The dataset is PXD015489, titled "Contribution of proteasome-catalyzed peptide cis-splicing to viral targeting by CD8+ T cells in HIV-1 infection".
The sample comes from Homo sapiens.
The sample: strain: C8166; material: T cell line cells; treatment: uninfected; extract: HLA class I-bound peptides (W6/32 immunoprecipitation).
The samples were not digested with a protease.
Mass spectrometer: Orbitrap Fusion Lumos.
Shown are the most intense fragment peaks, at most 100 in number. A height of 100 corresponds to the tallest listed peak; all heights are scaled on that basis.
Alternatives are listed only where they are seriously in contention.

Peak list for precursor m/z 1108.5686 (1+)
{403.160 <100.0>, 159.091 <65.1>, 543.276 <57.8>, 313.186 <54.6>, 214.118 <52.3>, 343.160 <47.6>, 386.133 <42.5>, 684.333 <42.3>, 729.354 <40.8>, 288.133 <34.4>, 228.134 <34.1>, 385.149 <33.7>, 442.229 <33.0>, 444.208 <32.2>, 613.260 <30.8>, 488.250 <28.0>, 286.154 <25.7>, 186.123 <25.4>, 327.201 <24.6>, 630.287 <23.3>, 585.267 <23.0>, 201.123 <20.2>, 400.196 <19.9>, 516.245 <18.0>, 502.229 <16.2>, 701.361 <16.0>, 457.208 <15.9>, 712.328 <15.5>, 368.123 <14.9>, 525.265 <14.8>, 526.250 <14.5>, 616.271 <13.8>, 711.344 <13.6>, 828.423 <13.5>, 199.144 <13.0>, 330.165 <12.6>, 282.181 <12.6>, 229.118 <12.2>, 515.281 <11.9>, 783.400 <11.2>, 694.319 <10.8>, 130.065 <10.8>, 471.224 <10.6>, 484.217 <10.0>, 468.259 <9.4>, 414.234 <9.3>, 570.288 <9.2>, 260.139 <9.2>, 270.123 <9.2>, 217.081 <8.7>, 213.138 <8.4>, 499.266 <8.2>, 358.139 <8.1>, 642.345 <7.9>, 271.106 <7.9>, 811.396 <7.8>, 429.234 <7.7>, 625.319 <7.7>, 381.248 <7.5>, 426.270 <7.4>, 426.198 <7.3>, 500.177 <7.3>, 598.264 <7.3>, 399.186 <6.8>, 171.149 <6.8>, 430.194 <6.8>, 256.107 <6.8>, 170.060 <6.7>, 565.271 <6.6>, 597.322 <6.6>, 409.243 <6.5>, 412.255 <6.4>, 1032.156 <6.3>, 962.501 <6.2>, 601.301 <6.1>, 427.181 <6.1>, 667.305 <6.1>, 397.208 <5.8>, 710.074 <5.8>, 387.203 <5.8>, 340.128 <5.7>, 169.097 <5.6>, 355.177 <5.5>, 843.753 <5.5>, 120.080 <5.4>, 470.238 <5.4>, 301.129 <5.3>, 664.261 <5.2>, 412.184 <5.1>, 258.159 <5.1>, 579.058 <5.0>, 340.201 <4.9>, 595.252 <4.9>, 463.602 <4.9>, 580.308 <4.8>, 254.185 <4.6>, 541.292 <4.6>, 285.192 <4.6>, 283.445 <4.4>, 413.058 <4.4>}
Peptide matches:
1. WTDINVVVY (prob. 99%)
Chemical formula: C53H77N11O15; Precursor mass error: +1.1 ppm; Intensity explained: 41%; Source protein: Chromodomain-helicase-DNA-binding protein 9 (CHD9, Q3L8U1); Location: 930-938; Species: Homo sapiens
Assignments: 159.09 -> imm W, 260.14 -> a2, 288.13 -> b2, 313.19 -> int(NVV), 327.20 -> int(INV), 330.17 -> int(TDI), 343.16 -> int(DIN), 403.16 -> b3, 412.26 -> int(NVVV), 426.27 -> int(INVV), 442.23 -> int(DINV), 444.21 -> int(TDIN), 488.25 -> a4, 516.25 -> b4, 613.26 -> b5-NH3, 630.29 -> b5, 701.36 -> a6, 711.34 -> b6-H2O, 712.33 -> b6-NH3, 729.35 -> b6, 811.40 -> b7-NH3, 828.42 -> b7